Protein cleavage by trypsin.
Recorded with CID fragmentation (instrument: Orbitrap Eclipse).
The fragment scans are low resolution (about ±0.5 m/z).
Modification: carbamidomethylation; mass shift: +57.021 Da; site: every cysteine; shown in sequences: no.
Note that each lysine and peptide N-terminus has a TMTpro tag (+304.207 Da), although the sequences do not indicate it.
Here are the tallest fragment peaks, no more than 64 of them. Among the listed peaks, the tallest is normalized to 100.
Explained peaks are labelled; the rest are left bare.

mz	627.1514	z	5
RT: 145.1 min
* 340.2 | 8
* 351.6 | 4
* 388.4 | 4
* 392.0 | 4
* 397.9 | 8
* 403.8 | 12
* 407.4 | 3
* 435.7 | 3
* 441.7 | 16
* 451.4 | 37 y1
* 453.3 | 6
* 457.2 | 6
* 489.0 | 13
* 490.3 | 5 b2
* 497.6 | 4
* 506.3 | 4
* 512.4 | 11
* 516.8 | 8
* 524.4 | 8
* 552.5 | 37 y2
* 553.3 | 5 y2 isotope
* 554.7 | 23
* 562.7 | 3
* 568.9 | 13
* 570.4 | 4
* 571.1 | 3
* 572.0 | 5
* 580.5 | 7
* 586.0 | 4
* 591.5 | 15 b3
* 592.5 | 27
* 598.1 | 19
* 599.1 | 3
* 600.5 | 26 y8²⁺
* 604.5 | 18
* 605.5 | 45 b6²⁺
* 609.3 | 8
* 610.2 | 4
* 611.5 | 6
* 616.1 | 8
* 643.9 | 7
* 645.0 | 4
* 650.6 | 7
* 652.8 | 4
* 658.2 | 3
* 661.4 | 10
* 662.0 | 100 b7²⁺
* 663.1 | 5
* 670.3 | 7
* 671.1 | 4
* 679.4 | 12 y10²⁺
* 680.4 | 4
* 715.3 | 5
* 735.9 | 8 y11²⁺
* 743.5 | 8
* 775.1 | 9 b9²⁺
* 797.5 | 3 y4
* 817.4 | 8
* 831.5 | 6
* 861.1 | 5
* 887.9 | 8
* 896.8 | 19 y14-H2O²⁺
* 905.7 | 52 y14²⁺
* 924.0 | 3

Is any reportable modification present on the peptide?
Modifications to report: none.

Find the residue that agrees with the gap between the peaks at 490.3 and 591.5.
Gap of 101.2 observed, consistent with residue mass 101.0 for threonine (T).

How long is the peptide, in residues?
21 residues long.

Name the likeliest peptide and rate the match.
GQTEGKIPELLASGMVDNMTK
Estimated confidence: 0.99